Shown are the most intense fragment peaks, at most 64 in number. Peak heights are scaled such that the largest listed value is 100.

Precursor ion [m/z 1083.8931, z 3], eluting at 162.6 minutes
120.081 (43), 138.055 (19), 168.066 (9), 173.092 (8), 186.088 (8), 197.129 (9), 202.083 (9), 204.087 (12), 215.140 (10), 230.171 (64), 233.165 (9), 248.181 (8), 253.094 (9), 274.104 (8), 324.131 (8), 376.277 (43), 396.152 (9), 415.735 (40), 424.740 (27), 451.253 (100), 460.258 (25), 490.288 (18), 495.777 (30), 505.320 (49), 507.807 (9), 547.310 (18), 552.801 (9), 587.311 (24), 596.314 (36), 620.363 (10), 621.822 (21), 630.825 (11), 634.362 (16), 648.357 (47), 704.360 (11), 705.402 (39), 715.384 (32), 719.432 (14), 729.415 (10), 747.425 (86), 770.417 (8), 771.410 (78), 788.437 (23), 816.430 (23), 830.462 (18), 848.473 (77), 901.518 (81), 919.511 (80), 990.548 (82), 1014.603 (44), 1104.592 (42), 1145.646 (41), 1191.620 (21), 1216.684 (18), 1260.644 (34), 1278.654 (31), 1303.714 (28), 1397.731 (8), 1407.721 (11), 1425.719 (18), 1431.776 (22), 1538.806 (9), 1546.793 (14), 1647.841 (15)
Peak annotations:
ion	m/z
y_1 +K(+229.16)	376.277
y_2 +E	505.320
y_3 +E	634.362
y_4 +A	705.402
b_2 +(+229.16)-PY	490.288
b_3 +G	547.310
b_4 +T	648.357
b_5 +V	747.425
b_6 +T	848.473
b_7 +A	919.511
b_8 +A	990.548
b_9 +N	1104.592
b_10 +S	1191.620
b_11 +S	1278.654
b_12 +F	1425.719
b_13 +L	1538.806
y_5-64	788.437
y_6-64	901.518
y_7-64	1014.603
y_8-64	1145.646
y_9-64	1216.684
y_10-64	1303.714
y_12-64	1431.776
y_13-64	1546.793
y_14-64	1647.841
b_5-18	729.415
b_6-18	830.462
b_11-18	1260.644
b_12-18	1407.721
a_4	620.363
a_5	719.432
a_12	1397.731
int(TA)	173.092
int(AN)	186.088
int(LT-18)	197.129
int(NS)	202.083
int(LT)	215.140
int(TDG)	274.104
immonium F	120.081
cleaved tag	230.171
Possible identities: {"(+229.16)-PYGTVTAANSSFLTDGASAMLIM(+15.99)AEEK(+229.16)": 0.50, "(+229.16)-PYGTVTAANSSFLTDGASAM(+15.99)LIMAEEK(+229.16)": 0.40}
From protein: Trifunctional enzyme subunit beta, mitochondrial (HADHB, P55084)
Location: 299-325
Protein's organism: Homo sapiens
Observed mass: 3248.657 Da

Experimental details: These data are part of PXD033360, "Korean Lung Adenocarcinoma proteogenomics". The biological material was derived from Homo sapiens. Conditions of this sample: material: lung tissue; clinical group: never-smoker lung adenocarcinoma without EGFR or ALK alteration; extract: tryptic peptides, high-pH reversed-phase fraction, global proteome; fraction: 5. The proteins were cleaved with trypsin. MS/MS on Q Exactive, fragmentation by HCD.